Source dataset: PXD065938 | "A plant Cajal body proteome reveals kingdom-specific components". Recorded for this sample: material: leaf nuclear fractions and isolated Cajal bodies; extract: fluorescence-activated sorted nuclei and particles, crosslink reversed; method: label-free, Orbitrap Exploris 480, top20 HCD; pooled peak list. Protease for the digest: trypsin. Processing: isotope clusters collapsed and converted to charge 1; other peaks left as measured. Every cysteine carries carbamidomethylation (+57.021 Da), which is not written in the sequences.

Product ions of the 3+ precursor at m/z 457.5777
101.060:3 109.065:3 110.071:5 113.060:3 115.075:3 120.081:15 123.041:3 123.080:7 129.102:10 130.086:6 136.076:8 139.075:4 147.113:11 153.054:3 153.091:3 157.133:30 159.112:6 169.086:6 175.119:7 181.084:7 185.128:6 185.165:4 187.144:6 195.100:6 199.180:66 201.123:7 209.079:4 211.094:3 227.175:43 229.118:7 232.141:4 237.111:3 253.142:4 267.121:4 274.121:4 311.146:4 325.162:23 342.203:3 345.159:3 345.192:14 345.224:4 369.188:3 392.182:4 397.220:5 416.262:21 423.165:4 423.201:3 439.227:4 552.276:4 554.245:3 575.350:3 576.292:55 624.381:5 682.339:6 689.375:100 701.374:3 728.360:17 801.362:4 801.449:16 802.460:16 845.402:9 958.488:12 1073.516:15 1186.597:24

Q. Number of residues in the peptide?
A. Residues: 11.

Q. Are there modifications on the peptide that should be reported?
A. Modifications to report: none.

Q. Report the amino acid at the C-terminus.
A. K (lysine).

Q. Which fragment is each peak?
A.
147.113: y1
554.245: y4
682.339: y5
845.402: y6
423.201: y6^2
958.488: y7
1073.516: y8
1186.597: y9
185.128: b2
129.102: y1-18
130.086: y1-17
157.133: a2
342.203: int. ILD
392.182: int. DLY
136.076: imm(Y)

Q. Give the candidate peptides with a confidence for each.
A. AILDLYKDYEK, 0.99

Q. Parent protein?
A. 5-epi-aristolochene synthase (EAS3, Q40577, Nicotiana tabacum), residues 341 to 351; number of other genes with the same peptide: 18.

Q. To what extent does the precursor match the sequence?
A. m/z (calc) = 457.5783; error = -1.2 ppm.

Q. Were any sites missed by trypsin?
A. 1, on the C-terminal side of K7.